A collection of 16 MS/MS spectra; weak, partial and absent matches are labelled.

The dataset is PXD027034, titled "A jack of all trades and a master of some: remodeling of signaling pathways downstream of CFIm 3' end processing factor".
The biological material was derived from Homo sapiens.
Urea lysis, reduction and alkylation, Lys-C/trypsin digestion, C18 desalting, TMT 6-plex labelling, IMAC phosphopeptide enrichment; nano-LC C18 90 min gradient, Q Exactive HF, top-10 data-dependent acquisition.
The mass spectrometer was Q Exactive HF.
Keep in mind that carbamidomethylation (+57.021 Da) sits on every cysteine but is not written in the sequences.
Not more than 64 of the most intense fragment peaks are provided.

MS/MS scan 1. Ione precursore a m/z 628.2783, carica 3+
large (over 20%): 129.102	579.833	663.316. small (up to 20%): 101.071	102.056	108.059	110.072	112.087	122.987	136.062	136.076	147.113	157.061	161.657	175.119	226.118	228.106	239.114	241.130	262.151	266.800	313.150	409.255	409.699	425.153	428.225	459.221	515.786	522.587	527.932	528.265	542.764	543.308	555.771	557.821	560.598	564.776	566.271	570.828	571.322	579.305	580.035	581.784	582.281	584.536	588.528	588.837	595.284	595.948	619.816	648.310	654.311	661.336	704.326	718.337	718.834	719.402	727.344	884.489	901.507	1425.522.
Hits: unassigned
Observed mass: 1881.813 Da

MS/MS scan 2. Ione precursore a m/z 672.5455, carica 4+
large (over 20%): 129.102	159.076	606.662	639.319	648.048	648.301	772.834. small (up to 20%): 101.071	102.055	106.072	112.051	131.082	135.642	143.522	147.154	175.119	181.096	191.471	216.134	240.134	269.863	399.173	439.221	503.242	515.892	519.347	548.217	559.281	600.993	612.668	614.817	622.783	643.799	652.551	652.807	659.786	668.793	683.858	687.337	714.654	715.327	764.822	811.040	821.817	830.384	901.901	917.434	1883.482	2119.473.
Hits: not identified
Observed mass: 2686.153 Da

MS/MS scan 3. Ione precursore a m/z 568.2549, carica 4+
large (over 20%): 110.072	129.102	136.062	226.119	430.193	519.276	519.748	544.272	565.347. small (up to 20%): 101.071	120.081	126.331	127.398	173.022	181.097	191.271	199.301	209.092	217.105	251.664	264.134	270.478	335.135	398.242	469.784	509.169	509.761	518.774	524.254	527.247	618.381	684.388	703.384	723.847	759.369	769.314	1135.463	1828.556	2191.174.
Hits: unidentified
Observed mass: 2268.990 Da

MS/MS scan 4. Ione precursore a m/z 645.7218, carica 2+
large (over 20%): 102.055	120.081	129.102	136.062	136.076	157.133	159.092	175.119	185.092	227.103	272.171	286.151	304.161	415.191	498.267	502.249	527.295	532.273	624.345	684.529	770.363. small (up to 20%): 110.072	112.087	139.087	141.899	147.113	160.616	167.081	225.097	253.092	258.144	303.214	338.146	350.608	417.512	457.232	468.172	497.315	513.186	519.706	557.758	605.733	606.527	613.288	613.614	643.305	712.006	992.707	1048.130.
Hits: none found
Observed mass: 1289.429 Da

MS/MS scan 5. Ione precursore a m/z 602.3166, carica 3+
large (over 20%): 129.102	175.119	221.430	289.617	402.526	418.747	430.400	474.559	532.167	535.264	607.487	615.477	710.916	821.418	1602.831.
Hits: no confident match
Observed mass: 1803.928 Da

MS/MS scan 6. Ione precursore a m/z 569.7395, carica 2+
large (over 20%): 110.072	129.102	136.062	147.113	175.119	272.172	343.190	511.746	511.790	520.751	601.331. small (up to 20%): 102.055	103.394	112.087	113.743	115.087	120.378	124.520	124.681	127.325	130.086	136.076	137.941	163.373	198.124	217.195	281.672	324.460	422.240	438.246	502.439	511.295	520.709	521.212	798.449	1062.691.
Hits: unknown
Observed mass: 1137.464 Da

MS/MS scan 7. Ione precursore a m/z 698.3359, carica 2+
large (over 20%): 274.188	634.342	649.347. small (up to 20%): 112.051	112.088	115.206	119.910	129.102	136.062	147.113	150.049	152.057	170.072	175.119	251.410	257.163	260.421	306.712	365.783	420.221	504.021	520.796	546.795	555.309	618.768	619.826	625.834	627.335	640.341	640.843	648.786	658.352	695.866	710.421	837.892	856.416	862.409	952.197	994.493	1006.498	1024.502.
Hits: no confident match
Observed mass: 1394.657 Da

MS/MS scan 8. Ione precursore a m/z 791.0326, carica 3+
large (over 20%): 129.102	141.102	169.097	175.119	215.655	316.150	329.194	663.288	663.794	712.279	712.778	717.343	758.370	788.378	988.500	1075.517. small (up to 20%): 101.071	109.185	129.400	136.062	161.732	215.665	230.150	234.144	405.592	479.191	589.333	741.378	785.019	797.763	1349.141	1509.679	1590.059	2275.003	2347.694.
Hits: none found
Observed mass: 2370.076 Da

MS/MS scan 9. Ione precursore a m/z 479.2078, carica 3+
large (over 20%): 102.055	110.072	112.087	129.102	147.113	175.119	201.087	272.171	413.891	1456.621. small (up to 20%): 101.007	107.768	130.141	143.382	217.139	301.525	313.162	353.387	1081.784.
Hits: unidentified
Observed mass: 1434.602 Da

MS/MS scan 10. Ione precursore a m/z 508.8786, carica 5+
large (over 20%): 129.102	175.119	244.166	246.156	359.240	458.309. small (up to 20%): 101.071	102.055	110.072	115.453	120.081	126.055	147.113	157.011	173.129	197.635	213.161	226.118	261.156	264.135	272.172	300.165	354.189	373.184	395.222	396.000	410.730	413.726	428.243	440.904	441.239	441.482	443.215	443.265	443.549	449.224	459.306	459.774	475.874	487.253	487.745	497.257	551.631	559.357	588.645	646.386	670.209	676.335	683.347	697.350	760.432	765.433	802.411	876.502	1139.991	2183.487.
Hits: no peptide assigned
Observed mass: 2539.357 Da

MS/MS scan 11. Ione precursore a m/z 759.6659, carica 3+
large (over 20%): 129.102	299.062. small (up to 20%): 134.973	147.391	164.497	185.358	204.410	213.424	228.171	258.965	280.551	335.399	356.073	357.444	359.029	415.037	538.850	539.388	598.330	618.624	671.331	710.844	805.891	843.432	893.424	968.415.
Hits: not identified
Observed mass: 2275.976 Da

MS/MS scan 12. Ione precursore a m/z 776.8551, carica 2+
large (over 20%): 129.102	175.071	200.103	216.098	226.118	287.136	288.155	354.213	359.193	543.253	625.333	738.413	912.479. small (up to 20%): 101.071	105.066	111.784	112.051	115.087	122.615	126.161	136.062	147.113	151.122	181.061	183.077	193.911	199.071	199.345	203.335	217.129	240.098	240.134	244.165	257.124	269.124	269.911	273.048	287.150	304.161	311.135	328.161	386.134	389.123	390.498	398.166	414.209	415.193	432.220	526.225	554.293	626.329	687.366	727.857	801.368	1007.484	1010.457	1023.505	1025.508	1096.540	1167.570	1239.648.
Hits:
1. SQAQQPQKEAALS[Phospho]S (95%)
Mods: phosphorylation on S13
Formula: C60H102N19O27P
Theoretical neutral mass: 1551.6930 Da
Error: +1.7 ppm
Matched intensity: 67%
Observed mass: 1551.696 Da
Order not shown by the fragments: S1-Q2, P6-E9, S13-S14
Peak identities: 273.048 is y2 +S[Phospho]S, 386.134 is y3 +L, 1010.457 is y9, 216.098 is b2 +SQ, 287.136 is b3 +A, 415.193 is b4 +Q, 543.253 is b5 +Q, 1025.508 is b9, 1096.540 is b10 +A, 1167.570 is b11 +A, 175.071 is y2-H3PO4, 288.155 is y3-H3PO4, 359.193 is y4-H3PO4, 687.366 is y7-H3PO4, 912.479 is y9-H3PO4, 1239.648 is y12-H3PO4, 199.071 is b2-NH3, 269.124 is b3-H2O, 398.166 is b4-NH3, 526.225 is b5-NH3, 1007.484 is b9-H2O, 200.103 is QA internal, 226.118 is QP internal, 257.124 is QQ internal, 328.161 is QAQ internal, 354.213 is PQK internal, 554.293 is PQKEA internal, 625.333 is PQKEAA internal, 101.071 is Q immonium, 626.329 is PQKEAA internal M+1

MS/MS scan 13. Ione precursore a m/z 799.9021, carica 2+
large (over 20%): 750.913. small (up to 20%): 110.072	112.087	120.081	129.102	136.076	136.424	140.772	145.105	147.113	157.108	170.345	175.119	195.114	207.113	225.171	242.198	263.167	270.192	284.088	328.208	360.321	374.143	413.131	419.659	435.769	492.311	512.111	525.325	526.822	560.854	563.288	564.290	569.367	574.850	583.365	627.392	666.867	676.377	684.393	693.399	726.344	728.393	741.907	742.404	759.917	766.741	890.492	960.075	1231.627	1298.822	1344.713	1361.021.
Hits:
1. RLPIFSRLS[Phospho]ISDD (98%)
Mods: phosphorylation on S9
Formula: C67H112N19O24P
Theoretical neutral mass: 1597.7865 Da
Error: +2.0 ppm
Matched intensity: 52%
Observed mass: 1597.790 Da
Order not shown by the fragments: R1-L2, P3-F5, S6-R7, S9-D13
Peak identities: 270.192 is b2 +RL, 627.392 is b5 +PIF, 435.769 is b7++ +SR, 492.311 is b8++ +L, 1231.627 is y11-H3PO4, 1344.713 is y12-H3PO4, 526.822 is b9-H3PO4++, 583.365 is b10-H3PO4++, 666.867 is b11-H2O++, 684.393 is b12-H3PO4++, 242.198 is a2, 750.913 is prec-H3PO4++, 112.087 is R-NH3 immonium, 120.081 is F immonium

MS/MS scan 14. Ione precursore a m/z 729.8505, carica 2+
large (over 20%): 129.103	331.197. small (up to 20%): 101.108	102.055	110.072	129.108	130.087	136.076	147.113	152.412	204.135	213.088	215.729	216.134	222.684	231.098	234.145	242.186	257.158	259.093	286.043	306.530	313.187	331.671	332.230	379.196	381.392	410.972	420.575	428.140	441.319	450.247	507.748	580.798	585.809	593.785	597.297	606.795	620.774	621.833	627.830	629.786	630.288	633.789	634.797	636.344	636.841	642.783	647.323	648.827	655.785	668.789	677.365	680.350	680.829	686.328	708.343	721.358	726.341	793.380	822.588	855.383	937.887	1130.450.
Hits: unassigned
Observed mass: 1457.686 Da

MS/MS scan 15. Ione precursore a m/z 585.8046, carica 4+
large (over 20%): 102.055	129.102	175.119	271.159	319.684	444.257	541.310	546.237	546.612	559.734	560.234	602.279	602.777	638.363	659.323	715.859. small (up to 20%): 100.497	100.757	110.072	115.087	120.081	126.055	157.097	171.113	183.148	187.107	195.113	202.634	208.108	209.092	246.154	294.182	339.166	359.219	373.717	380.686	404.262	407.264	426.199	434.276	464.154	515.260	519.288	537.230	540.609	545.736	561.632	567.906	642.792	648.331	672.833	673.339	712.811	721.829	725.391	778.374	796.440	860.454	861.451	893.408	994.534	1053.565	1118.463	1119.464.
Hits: unidentified
Observed mass: 2339.189 Da

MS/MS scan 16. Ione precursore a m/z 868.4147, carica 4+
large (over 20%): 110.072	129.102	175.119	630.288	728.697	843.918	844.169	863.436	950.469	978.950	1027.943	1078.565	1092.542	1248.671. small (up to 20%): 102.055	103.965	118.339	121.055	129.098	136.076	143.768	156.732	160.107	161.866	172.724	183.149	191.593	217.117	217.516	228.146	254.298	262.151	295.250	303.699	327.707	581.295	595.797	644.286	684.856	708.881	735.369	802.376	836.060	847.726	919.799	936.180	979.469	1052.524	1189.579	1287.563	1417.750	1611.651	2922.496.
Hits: unknown
Observed mass: 3469.630 Da